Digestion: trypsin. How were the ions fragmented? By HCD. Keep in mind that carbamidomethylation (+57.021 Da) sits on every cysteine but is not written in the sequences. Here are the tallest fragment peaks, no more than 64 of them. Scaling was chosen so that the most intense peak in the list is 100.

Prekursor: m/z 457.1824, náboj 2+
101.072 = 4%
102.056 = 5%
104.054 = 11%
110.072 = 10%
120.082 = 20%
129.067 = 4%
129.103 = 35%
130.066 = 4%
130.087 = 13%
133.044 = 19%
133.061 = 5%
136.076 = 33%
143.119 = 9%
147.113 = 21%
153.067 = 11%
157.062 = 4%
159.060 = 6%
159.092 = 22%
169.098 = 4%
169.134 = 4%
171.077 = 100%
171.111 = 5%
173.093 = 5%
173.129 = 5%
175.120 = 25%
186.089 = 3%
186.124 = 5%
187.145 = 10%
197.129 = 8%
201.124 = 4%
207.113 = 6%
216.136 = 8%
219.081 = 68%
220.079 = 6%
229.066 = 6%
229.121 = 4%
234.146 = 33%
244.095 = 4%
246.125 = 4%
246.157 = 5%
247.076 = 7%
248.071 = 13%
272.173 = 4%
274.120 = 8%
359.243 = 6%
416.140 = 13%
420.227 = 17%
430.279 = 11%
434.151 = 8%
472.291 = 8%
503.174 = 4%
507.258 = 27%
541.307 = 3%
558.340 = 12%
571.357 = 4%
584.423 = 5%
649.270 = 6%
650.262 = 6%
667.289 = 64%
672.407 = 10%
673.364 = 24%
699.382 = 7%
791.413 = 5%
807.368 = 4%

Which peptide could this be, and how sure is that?
DMCSWSK [very high]

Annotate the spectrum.
147.113: y1
234.146: y2
420.227: y3
507.258: y4
667.289: y5
247.076: b2
129.103: y1-H2O
130.087: y1-NH3
216.136: y2-H2O
650.262: y5-NH3
229.066: b2-H2O
219.081: a2
416.140: int(CSW-H2O)
434.151: int(CSW)
104.054: imm. M
133.044: imm. C(cam)
159.092: imm. W

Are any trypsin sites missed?
No.

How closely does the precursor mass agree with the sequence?
The calculated m/z comes out at 457.1808, for an error of +3.6 ppm.